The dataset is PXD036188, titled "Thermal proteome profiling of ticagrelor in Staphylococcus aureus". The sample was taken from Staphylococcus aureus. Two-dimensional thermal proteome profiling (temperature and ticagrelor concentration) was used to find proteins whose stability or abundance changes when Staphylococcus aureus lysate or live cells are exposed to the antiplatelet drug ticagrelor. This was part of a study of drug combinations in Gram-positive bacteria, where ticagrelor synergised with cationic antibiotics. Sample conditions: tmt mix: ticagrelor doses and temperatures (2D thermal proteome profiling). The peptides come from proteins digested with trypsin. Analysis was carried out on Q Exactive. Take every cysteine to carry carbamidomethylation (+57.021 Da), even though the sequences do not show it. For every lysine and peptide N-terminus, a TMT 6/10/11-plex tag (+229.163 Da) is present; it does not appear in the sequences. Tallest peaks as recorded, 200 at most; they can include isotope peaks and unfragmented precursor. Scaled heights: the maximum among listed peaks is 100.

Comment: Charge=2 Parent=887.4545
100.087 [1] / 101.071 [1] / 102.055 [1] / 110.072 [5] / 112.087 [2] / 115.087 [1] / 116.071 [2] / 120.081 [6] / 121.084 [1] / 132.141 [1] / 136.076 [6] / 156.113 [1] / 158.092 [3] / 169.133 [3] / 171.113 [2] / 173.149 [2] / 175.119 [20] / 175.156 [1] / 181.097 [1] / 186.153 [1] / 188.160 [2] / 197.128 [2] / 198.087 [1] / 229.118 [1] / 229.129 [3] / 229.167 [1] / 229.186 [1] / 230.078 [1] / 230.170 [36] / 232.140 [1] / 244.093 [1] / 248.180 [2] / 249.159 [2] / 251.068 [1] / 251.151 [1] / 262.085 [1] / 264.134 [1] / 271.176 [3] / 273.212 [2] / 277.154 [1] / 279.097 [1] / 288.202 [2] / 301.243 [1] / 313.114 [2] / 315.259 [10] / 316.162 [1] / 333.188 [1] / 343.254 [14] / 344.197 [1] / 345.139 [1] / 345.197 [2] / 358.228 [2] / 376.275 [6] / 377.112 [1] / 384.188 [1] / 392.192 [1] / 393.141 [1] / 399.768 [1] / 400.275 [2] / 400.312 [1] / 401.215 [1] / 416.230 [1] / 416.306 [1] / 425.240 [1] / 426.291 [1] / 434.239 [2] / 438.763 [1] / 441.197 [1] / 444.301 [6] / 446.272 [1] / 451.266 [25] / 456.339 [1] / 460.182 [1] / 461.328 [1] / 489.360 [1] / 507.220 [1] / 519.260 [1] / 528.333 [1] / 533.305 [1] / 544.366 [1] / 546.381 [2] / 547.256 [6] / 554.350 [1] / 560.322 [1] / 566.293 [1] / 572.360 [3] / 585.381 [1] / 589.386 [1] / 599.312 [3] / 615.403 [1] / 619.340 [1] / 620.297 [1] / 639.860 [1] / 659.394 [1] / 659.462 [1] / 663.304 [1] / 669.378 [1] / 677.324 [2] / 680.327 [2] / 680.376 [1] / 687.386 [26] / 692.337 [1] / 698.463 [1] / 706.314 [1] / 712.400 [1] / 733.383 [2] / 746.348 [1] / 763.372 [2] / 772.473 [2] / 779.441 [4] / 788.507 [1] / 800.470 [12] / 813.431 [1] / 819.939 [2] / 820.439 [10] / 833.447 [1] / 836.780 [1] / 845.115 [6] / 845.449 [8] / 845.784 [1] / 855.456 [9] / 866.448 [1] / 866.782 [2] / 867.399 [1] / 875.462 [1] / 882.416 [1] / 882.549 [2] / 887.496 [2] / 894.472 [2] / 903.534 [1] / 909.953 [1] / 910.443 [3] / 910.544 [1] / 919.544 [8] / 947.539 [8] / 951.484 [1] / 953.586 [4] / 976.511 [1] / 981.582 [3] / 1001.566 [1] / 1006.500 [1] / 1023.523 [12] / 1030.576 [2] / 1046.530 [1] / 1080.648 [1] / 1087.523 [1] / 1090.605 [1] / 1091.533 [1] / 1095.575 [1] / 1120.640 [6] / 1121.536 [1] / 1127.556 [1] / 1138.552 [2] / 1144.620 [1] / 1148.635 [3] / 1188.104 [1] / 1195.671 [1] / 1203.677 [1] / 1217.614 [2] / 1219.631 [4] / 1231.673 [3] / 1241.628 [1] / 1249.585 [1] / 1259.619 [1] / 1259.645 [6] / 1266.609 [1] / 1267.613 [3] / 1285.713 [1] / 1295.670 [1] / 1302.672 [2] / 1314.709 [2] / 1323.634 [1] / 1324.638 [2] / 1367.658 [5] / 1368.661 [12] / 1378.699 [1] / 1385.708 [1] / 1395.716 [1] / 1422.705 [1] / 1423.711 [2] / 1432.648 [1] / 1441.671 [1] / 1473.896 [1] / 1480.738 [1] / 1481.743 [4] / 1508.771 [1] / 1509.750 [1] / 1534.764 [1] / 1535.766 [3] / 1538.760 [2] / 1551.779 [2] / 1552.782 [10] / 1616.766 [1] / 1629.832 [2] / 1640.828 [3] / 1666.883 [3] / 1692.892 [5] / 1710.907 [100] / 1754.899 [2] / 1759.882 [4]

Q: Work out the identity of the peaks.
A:
cleaved tag: 230.170
b4: 687.386
y3: 451.266
y1: 175.119
b1: 343.254
b5: 800.470
y8-64: 1023.523
a1: 315.259
prec-64(2+): 855.456
b6: 947.539
a6: 919.544
imm(Y): 136.076
imm(F): 120.081
b2: 444.301
b9-64: 1259.645
y11-64: 1367.658
b3: 572.360
y7-64: 910.443
y1-17: 158.092
y2-17: 271.176
y6-64: 763.372
y9-64: 1138.552
imm(R-17): 112.087
y3-17: 434.239
b7-64: 1030.576
y2: 288.202
a5: 772.473
a2: 416.306
y10-64: 1266.609
y4: 566.293
a3: 544.366
TQD internal: 345.139
imm(Q): 101.071
y5-17: 663.304
a4: 659.394
M[Oxidation]ND internal: 377.112
b8-64: 1144.620
y8: 1087.523
NDY internal: 393.141
b9: 1323.634
b10-64: 1422.705
b3-18: 554.350
b4-18: 669.378
imm(F) M+1: 121.084
b2-18: 426.291

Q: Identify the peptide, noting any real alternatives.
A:
#1 LTQDLFM[Oxidation]NDYLR | very high, 99%

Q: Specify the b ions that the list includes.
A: b1, b2, b3, b4, b5, b6 and b9.

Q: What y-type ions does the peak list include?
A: y1, y2, y3, y4 and y8.

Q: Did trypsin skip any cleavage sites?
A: It has none.